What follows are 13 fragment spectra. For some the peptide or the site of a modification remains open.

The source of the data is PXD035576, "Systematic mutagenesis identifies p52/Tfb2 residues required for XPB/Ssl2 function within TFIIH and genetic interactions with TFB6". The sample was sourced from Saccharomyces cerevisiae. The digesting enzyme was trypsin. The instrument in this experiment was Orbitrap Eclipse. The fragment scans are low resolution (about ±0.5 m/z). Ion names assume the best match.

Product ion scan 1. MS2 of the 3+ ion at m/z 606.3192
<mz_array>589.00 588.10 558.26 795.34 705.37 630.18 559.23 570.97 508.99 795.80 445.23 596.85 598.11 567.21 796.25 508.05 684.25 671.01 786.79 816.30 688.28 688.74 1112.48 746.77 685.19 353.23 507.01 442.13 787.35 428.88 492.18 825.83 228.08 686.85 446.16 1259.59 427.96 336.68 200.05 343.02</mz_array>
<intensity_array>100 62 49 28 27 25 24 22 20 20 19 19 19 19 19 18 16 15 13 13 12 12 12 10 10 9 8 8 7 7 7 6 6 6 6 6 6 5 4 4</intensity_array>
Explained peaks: 445.23 y4, 558.26 y5 +I, 508.99 y9++, 630.18 y11++ +KN, 684.25 b6, 343.02 b6++, 442.13 y8-H2O++, 1112.48 y10-H2O, 446.16 y4 isotope, 559.23 y5 isotope
Match: VEDLVKNDDDIINGVR isolated at M+3 (more likely than not)
Observed mass: 1815.936 Da (M+3 peak)

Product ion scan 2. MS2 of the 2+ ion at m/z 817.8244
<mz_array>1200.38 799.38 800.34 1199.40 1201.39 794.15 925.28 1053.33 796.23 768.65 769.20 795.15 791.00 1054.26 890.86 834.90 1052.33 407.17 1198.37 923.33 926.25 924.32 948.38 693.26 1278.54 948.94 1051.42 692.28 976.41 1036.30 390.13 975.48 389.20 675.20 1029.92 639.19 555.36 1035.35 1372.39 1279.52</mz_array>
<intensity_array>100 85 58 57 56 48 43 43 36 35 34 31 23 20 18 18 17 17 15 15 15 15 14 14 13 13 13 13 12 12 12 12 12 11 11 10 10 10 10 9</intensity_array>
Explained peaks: 796.23 y7, 925.28 y8 +E, 1053.33 y9 +Q, 1200.38 y10 +F, 675.20 y6-H2O, 1035.35 y9-H2O, 1036.30 y9-NH3, 692.28 b6-H2O, 407.17 a4, 693.26 y6 or b6-NH3, 926.25 y8 isotope, 1054.26 y9 isotope, 1201.39 y10 isotope
Match: YN[+0.9840]GVFQECCQAEDK (highly likely)
Organism: Bos taurus; Observed mass: 1633.634 Da

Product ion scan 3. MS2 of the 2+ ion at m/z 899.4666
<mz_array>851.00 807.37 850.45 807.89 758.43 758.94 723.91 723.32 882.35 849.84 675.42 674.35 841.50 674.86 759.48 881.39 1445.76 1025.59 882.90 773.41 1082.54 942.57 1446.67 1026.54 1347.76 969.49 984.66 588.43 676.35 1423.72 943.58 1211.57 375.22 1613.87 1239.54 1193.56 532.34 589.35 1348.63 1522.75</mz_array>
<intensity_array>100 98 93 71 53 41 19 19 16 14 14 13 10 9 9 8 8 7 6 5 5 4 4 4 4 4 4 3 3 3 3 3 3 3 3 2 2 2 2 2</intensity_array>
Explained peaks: 375.22 y3 +VTR, 588.43 y5 +NV, 675.42 y6 +S, 969.49 y8 +LT(ph), 1082.54 y9 +I, 1211.57 y10 +E, 1445.76 y12 +PH, 723.32 y12++, 758.94 y13++ +A, 1613.87 y14 +P, 807.37 y14++, 942.57 b9, 1423.72 b13, 1522.75 b14 +V, 984.66 y9-H3PO4, 1347.76 y12-H3PO4, 674.35 y12-H3PO4++, 1025.59 b10-H3PO4, 758.43 y7-H3PO4 or y14-H3PO4++, 850.45 p-H3PO4++, 676.35 y6 isotope, 943.58 b9 isotope, 1026.54 b10-H3PO4 isotope, 1446.67 y12 isotope
Match: AIPAPHEILT(ph)SNVVTR (highly likely) / AIPAPHEILTS(ph)NVVTR (less likely)
Modifications: phosphorylation on T10; Chemical formula: C76H129N22O26P; Calculated mass: 1796.9186 Da; Matched intensity: 59%; Cleavages seen: 11 of 15; Organism: Saccharomyces cerevisiae; Observed mass: 1796.919 Da

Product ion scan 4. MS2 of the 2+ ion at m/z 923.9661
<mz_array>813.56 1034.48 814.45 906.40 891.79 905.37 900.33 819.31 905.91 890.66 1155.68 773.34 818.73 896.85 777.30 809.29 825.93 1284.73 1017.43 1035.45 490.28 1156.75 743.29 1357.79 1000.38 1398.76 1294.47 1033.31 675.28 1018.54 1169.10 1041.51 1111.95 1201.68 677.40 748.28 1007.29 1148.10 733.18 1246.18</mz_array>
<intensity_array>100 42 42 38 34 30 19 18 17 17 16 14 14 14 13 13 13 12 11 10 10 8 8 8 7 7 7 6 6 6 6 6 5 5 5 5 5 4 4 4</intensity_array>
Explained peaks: 490.28 y4, 813.56 y7 +PLL, 1041.51 y9 +EV, 1155.68 y10 +N, 1284.73 y11 +E, 1398.76 y12 +N, 773.34 y13++ +F, 1034.48 b9, 1357.79 b12 +PLL, 675.28 b6-NH3, 1017.43 b9-NH3, 814.45 y7 isotope, 1018.54 b9-NH3 isotope, 1035.45 b9 isotope, 1156.75 y10 isotope
Match: AMVFNENEVPLLDLDK (highly likely)
Modifications: none; Chemical formula: C82H131N19O27S; Calculated mass: 1845.9183 Da; Matched intensity: 49%; Cleavages seen: 7 of 15; Organism: Saccharomyces cerevisiae; Observed mass: 1845.918 Da

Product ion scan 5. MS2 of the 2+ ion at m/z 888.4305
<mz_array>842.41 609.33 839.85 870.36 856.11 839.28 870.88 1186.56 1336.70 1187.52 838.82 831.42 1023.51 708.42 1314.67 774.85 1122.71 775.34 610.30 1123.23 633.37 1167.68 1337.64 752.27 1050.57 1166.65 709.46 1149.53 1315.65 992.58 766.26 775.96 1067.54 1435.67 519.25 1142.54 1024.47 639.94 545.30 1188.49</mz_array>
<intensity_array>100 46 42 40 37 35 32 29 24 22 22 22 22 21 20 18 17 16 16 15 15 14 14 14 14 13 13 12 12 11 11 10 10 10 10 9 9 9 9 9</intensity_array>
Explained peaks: 519.25 y5, 633.37 y6 +N, 1023.51 y9 +MQM, 1186.56 y10 +Y, 1314.67 y11 +Q, 1142.54 b9, 1024.47 y9 isotope, 1187.52 y10 isotope, 1315.65 y11 isotope
Match: AYILQYMQMNGSLDK isolated at M+1 (highly likely)
Modifications: none; Chemical formula: C78H123N19O24S2; Calculated mass: 1773.8430 Da; Matched intensity: 18%; Cleavages seen: 5 of 14; Organism: Saccharomyces cerevisiae; Observed mass: 1774.846 Da (M+1 peak)

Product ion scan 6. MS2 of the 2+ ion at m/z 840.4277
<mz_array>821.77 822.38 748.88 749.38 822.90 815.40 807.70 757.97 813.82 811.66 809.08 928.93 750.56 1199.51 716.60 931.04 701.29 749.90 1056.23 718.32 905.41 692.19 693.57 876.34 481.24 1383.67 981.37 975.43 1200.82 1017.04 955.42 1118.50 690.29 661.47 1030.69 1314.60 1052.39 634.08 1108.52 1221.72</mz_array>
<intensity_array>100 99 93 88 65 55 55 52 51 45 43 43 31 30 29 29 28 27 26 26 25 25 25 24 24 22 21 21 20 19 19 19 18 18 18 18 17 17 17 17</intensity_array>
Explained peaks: 481.24 y4, 1108.52 y10, 1221.72 y11 +L, 701.29 b7, 1199.51 b12, 1314.60 b13 +D, 905.41 y8-NH3, 955.42 b10-H2O, 1383.67 b14-H2O
Match: TGQATLEGSQLLDSLF (more likely than not)
Observed mass: 1678.841 Da

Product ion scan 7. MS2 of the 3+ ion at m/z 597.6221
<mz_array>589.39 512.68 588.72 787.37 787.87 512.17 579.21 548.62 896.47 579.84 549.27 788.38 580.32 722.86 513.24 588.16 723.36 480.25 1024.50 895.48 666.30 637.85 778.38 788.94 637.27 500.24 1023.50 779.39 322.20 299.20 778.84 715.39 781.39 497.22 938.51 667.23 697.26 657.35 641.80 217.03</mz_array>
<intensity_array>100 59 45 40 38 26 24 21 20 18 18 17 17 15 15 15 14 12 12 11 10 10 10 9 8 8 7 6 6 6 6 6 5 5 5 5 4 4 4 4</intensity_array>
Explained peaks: 641.80 y10++, 722.86 y11++ +Y, 787.37 y12++ +E, 217.03 b2 +SE, 637.27 b5 +EYQ, 497.22 b8++ +DKL, 548.62 b13+++, 778.38 y12-H2O++
Match: SEEYQDKLEEYKTK isolated at M+1 (more likely than not)
Observed mass: 1789.844 Da (M+1 peak)

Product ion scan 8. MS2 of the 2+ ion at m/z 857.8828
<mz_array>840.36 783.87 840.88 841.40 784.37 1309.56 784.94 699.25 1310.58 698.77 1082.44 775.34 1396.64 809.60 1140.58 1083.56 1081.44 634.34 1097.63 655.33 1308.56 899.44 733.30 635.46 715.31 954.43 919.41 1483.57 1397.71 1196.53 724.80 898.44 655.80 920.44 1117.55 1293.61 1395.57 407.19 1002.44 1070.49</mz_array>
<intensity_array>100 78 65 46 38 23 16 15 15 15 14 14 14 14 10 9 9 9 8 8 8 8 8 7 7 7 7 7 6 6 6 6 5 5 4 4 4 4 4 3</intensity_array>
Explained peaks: 407.19 y4, 634.34 y6 +NL, 898.44 y8 +TY, 1081.44 b10, 1308.56 b12 +NL, 1395.57 b13 +S
Match: TPQNSADCTYNLSSTL (more likely than not)
Observed mass: 1713.751 Da

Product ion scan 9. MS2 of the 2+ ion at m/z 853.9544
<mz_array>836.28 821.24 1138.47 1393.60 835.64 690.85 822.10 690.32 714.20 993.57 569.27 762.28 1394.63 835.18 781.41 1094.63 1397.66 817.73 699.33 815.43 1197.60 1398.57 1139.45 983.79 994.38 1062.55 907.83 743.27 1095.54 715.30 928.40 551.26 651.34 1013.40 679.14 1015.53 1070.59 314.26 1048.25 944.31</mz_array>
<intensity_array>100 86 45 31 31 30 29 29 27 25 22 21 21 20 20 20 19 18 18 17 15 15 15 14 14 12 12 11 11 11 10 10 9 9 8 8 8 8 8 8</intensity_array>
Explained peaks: 714.20 y7, 928.40 y9 +TL, 1393.60 y14, 314.26 b3 +LVT, 993.57 b10, 1094.63 b11 +T, 1197.60 b12 +C, 1397.66 b14 +TV, 715.30 y7 isotope, 994.38 b10 isotope, 1095.54 b11 isotope, 1394.63 y14 isotope, 1398.57 b14 isotope
Match: LVTPTPGLTLTCTVSGF (highly likely)
Observed mass: 1705.894 Da

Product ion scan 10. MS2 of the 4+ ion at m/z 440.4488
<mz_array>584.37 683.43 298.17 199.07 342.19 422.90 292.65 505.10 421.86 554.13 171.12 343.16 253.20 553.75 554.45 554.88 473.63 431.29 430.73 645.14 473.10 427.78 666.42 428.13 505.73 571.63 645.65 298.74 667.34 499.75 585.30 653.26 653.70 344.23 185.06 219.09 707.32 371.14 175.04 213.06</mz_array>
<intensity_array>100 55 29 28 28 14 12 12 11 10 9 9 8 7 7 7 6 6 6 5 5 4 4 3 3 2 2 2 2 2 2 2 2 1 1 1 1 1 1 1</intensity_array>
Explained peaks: 584.37 y4, 292.65 y4++, 666.42 b6-H2O, 667.34 b6-H2O isotope
Match: DNIQNVQM(ox)DTFFDR (more likely than not)
Observed mass: 1757.766 Da

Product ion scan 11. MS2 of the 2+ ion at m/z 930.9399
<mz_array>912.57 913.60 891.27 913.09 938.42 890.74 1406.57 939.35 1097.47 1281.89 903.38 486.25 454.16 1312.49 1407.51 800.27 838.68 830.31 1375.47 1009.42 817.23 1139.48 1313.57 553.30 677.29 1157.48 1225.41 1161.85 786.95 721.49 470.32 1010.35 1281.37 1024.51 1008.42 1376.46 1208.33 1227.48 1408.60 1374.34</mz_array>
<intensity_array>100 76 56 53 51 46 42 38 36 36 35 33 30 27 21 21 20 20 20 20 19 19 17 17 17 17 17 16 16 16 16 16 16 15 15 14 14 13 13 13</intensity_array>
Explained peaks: 486.25 y4, 1097.47 y9, 1225.41 y10 +Q, 1312.49 y11 +S, 800.27 y14++ +SEA, 1227.48 b11, 1374.34 b12 +F, 817.23 y7-H2O, 1008.42 b9-NH3, 1313.57 y11 isotope
Match: LFSEASQFDDSFPEIK isolated at M+1 (highly likely)
Modifications: none; Chemical formula: C85H122N18O29; Calculated mass: 1858.8625 Da; Matched intensity: 19%; Cleavages seen: 6 of 15; Organism: Saccharomyces cerevisiae; Observed mass: 1859.865 Da (M+1 peak)

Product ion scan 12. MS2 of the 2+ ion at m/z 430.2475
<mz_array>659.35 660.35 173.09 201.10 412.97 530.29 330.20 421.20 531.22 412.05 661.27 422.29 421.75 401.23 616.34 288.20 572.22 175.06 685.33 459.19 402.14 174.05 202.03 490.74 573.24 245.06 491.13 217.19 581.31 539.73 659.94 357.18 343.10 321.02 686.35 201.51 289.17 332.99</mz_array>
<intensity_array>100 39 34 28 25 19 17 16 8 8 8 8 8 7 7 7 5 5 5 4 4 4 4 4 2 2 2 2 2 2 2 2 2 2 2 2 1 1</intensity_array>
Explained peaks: 175.06 y1 +R, 288.20 y2 +L, 401.23 y3 +L, 530.29 y4 +E, 659.35 y5 +E, 201.10 b2 +SI, 459.19 b4 +EE, 572.22 b5 +L, 685.33 b6 +L, 173.09 a2, 330.20 b3 or y5++, 421.20 p-H2O++, 531.22 y4 isotope, 573.24 b5 isotope, 686.35 b6 isotope
Match: SIEELLR (almost certain)
Modifications: none; Chemical formula: C37H66N10O13; Calculated mass: 858.4811 Da; Matched intensity: 65%; Cleavages seen: 5 of 6; Observed mass: 858.480 Da

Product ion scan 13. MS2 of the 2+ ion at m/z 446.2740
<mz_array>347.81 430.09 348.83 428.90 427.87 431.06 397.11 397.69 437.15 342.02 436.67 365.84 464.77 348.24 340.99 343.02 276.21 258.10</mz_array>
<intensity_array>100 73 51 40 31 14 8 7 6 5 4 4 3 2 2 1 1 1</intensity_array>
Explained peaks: none
Match: no confident match
Observed mass: 890.533 Da